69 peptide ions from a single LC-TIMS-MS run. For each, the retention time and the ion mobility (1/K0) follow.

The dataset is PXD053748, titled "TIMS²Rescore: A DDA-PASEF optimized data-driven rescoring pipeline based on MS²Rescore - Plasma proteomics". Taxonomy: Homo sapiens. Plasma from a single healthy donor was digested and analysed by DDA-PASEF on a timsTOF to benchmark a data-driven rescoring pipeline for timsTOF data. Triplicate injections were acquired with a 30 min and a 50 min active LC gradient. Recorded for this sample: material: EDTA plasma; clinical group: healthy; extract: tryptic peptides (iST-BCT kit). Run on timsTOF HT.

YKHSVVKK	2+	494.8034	0.4	0.822
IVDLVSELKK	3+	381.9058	45.4	0.724
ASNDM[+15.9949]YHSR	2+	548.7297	1.6	0.853
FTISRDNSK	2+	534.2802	12.0	0.878
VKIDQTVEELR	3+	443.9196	35.0	0.760
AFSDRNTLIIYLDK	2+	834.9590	49.1	1.105
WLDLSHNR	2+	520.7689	30.4	0.870
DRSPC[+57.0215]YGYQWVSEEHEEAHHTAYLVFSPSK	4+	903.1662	46.9	1.067
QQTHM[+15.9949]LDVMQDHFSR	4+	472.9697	30.9	0.812
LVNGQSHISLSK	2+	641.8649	21.0	0.977
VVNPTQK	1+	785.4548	7.1	1.165
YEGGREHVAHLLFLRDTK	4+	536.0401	36.3	0.801
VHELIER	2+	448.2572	13.6	0.814
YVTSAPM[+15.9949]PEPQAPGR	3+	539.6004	26.5	0.838
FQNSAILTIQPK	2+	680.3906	46.2	0.993
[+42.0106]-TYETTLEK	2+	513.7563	15.7	0.899
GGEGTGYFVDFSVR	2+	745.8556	49.6	1.005
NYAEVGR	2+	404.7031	10.2	0.774
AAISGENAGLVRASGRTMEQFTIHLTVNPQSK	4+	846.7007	48.7	1.061
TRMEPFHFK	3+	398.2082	29.0	0.744
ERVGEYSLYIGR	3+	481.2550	41.1	0.780
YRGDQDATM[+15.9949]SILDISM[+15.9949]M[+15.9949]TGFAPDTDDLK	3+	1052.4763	50.6	1.088
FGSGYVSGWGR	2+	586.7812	41.5	0.886
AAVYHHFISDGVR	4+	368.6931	25.4	0.730
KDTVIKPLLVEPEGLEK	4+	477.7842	46.7	0.822
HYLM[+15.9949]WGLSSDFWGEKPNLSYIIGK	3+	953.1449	51.5	1.058
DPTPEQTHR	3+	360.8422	5.7	0.671
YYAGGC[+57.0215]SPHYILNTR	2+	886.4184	34.8	1.121
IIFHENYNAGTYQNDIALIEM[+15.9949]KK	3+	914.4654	47.7	1.107
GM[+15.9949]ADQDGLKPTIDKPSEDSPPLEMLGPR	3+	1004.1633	47.6	1.032
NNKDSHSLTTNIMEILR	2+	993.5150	50.5	1.199
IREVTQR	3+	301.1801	6.1	0.665
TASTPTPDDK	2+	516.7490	7.1	0.822
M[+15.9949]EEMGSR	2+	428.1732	5.5	0.771
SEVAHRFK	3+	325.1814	6.0	0.679
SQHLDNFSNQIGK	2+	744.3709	25.6	1.001
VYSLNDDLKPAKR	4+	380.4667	25.8	0.727
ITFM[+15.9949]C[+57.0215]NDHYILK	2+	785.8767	42.4	1.061
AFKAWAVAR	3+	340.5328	30.7	0.743
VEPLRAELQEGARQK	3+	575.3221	24.5	0.864
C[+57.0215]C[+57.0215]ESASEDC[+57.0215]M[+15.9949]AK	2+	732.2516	5.8	0.978
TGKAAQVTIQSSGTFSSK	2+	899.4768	24.9	1.121
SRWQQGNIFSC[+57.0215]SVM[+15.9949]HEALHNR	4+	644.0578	37.7	0.881
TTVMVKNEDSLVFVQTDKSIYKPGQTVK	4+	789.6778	46.0	1.029
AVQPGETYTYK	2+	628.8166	20.5	0.931
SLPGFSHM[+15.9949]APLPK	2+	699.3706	40.2	1.020
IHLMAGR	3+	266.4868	16.2	0.657
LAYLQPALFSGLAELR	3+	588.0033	52.2	0.912
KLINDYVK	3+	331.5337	22.6	0.700
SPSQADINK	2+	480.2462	7.3	0.797
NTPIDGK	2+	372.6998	7.2	0.732
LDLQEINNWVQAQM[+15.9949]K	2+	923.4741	51.3	1.131
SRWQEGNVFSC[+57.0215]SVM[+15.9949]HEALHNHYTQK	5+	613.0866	36.3	0.861
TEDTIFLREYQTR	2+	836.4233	42.5	1.106
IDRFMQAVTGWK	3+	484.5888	47.5	0.764
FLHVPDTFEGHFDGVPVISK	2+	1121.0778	50.2	1.257
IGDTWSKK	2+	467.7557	10.5	0.810
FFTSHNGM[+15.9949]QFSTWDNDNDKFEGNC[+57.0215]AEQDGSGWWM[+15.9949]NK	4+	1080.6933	48.0	0.932
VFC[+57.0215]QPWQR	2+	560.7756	35.7	0.884
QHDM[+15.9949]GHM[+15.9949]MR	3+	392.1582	0.0	0.719
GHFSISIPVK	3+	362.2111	45.5	0.750
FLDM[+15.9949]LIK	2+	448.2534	48.0	0.806
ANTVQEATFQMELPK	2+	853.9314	48.3	1.102
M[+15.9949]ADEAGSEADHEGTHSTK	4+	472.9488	5.5	0.785
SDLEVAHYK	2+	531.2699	18.4	0.876
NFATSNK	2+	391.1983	6.4	0.749
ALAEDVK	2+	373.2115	11.6	0.745
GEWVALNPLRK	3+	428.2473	46.5	0.766
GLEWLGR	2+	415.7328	43.0	0.750